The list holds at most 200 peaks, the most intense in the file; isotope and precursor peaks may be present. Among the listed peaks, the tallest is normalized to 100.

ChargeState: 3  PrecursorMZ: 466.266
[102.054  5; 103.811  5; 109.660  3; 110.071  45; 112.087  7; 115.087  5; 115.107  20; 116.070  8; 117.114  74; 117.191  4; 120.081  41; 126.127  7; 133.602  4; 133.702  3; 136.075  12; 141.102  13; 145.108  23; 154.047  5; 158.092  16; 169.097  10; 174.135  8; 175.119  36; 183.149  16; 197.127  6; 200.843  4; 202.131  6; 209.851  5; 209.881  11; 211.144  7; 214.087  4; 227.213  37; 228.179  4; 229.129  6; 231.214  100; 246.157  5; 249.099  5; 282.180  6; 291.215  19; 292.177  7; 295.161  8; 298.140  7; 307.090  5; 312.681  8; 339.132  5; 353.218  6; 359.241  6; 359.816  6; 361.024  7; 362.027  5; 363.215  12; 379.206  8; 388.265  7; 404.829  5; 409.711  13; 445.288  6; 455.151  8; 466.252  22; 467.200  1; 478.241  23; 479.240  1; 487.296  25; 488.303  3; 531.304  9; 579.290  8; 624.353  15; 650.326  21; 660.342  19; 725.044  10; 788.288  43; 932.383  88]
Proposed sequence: [iTRAQ4plex]-FAPAELHQLAR
Est. probability: 99%
Modified residues: an iTRAQ 4-plex tag on the N-terminus
Elemental formula: C61[13C]3H101N18[15N]O16
Monoisotopic mass: 1395.7745 Da
Backbone bonds with an ion: 9 of 10
Residues the ladder does not order: P3-A4
Assignments:
m/z 117.11: tag reporter
m/z 110.07: imm(H)
m/z 120.08: imm(F)
m/z 175.12: y1
m/z 487.30: y4
m/z 145.11: whole tag
m/z 115.11: tag reporter
m/z 660.34: b5
m/z 158.09: y1-NH3
m/z 624.35: y5
m/z 363.22: b2
m/z 531.30: b4
m/z 379.21: LHQ internal
m/z 312.68: y5(2+)
m/z 112.09: imm(R-NH3)
m/z 292.18: b1
m/z 298.14: PAE internal
m/z 229.13: y2-NH3
m/z 359.24: y3
m/z 102.05: imm(E)
m/z 246.16: y2
m/z 488.30: y4+i

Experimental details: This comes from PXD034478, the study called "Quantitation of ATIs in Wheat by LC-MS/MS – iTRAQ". The study's record names Triticum aestivum and Triticum turgidum subsp. durum. The sample: material: wholemeal flour (grain); extract: total extractable protein (50% 1-propanol, Tris-HCl, DTT), tryptic peptides; itraq mix: control cultivar (114, 116) and ATI-silenced line (115, 117). Enzymatic digestion was performed using trypsin. Instrument: Q Exactive HF.